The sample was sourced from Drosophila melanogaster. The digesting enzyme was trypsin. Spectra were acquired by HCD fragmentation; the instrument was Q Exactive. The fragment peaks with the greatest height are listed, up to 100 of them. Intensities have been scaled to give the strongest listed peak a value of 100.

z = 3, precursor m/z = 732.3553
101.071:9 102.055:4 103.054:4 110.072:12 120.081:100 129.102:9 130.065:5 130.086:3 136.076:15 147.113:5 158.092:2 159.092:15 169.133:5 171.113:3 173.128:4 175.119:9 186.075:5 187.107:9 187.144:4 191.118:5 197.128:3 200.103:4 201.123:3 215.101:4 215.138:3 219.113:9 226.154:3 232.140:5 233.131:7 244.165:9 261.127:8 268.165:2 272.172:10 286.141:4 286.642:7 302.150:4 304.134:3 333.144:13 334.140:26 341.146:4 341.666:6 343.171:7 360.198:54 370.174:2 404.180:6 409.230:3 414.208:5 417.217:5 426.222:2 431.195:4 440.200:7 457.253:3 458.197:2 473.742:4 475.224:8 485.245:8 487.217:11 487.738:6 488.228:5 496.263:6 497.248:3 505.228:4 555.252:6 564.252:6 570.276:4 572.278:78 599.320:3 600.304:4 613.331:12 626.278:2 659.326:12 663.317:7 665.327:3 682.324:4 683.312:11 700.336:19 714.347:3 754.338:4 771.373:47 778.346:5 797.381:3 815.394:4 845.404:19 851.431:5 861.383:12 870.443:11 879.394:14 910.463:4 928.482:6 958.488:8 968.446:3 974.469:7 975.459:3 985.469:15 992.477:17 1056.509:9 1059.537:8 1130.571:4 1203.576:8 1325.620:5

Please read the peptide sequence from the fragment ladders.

The precursor ion at m/z 732.3553 carries charge 3+, so its neutral mass is 2194.044 Da.

The y ladder begins at 19.018 (water plus a proton) and is read from the C-terminus:
y1 175.119: +156.101 = R
y2 232.140: +57.021 = G
y4 475.224: +243.084 = a gap that could be D + Q, or E + N, or G + W
y5 572.278: +97.054 = P
y6 700.336: +128.058 = Q
y7 771.373: +71.037 = A
y8 870.443: +99.070 = V
y9 985.469: +115.026 = D
y10 1056.509: +71.040 = A
y11 1203.576: +147.067 = F
Whole peptide (MH+) minus the last y ion: 991.48 = a gap, not read here

The b ladder begins at 1.007 (a proton) and is read from the N-terminus:
b2 261.127: +260.120 = a gap that could be L/I + M(+15.99), or P + Y
b3 360.198: +99.071 = V
b4 417.217: +57.019 = G
b5 564.252: +147.035 = M(+15.99)
b6 663.317: +99.065 = V
b7 778.346: +115.029 = D
b8 879.394: +101.048 = T
b9 992.477: +113.083 = L/I
b ion 1325.620: +333.143 = a gap that could be F + W

Combined: [260.120]VGM(+15.99)VDTLFADVAQP[243.084]GR. These steps give only the mass of each gap. Mass does not tell L from I, so L stands for either.

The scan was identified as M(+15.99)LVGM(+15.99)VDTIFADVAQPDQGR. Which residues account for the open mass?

M(+15.99)L accounts for the 260.120 gap (calc. 260.119).
DQ accounts for the 243.084 gap (calc. 243.086).
Whole peptide: calculated 2194.040 Da, measured 2194.044.

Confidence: 0.99
Interpreted peaks: 175.119 [y1+], 232.140 [y2+], 475.224 [y4+], 572.278 [y5+], 286.642 [y5++], 700.336 [y6+], 771.373 [y7+], 870.443 [y8+], 985.469 [y9+], 1056.509 [y10+], 1203.576 [y11+], 261.127 [b2+], 360.198 [b3+], 417.217 [b4+], 564.252 [b5+], 663.317 [b6+], 778.346 [b7+], 879.394 [b8+], 992.477 [b9+], 1325.620 [b12+], 158.092 [y1-NH3+], 343.171 [y3-NH3+], 458.197 [y4-NH3+], 555.252 [y5-NH3+], 682.324 [y6-H2O+], 683.312 [y6-NH3+], 341.666 [y6-H2O++], 968.446 [y9-NH3+], 197.128 [b2-CH4SO+], 599.320 [b6-CH4SO+], 714.347 [b7-CH4SO+], 815.394 [b8-CH4SO+], 861.383 [b8-H2O+], 928.482 [b9-CH4SO+], 974.469 [b9-H2O+], 233.131 [a2+], 171.113 [int(VA)], 187.107 [int(VD-CO)], 187.144 [int(TI-CO)], 191.118 [int(FA-CO)], 200.103 [int(AQ)], 215.101 [int(VD)], 215.138 [int(TI)], 219.113 [int(FA)], 286.141 [int(ADV)], 304.134 [int(VGM(+15.99))], 334.140 [int(FAD)], 341.146 [int(QPD)], 101.071 [imm. Q], 120.081 [imm. F]